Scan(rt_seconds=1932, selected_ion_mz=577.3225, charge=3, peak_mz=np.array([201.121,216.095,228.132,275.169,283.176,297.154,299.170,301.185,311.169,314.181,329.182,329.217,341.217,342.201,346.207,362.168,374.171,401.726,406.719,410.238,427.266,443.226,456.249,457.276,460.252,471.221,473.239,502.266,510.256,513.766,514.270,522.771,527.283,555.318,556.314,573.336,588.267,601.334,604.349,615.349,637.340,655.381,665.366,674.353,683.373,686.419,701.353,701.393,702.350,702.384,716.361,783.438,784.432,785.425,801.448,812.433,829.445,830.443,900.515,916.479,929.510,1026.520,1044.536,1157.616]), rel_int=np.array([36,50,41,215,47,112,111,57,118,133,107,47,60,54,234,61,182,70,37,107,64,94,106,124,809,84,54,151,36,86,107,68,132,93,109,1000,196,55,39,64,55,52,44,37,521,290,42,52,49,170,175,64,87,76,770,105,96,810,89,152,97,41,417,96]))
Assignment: GASLKPEFVDIINAKQ
Conf.: near certain, 99%
Mods: none
Molecular formula: C78H128N20O24
Theoretical neutral mass: 1728.9410 Da
Precursor mass error: +2.7 ppm
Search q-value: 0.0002
Protein: Triosephosphate isomerase (Tpi1, P17751)
Protein positions: 234-249
Species: Mus musculus
Assignments:
y2 275.17
y3 346.21
y4 460.25
y5 573.34
y6 686.42
y7 801.45
y8 900.52
y11²⁺ 637.34
y12²⁺ 701.39
b3 216.10
b4 329.18
b5 457.28
b7 683.37
b8 830.44
b9 929.51
b10 1044.54
b10²⁺ 522.77
b11 1157.62
y4-NH3 443.23
y5-NH3 556.31
y7-H2O 783.44
b4-H2O 311.17
b7-H2O 665.37
b8-H2O 812.43
b8-H2O²⁺ 406.72
b9-H2O²⁺ 456.25
b10-H2O 1026.52
b10-H2O²⁺ 513.77
a4 301.19
a7 655.38
internal-IN 228.13
internal-INA 299.17
internal-NAK 314.18
internal-SLK 329.22
internal-IIN 341.22
internal-DII 342.20
internal-FVD 362.17
internal-PEF 374.17
internal-INAK 427.27
internal-PEFV 473.24
internal-KPEF 502.27
internal-PEFVD 588.27
internal-PEFVDI 701.35
b10-H2O²⁺ M+1 514.27

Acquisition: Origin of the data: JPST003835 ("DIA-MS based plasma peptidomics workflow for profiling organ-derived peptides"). The analysed material came from Mus musculus. Recorded for this sample: material: kidney; extract: endogenous peptide extract. Protease digestion: not performed. Measured on timsTOF HT.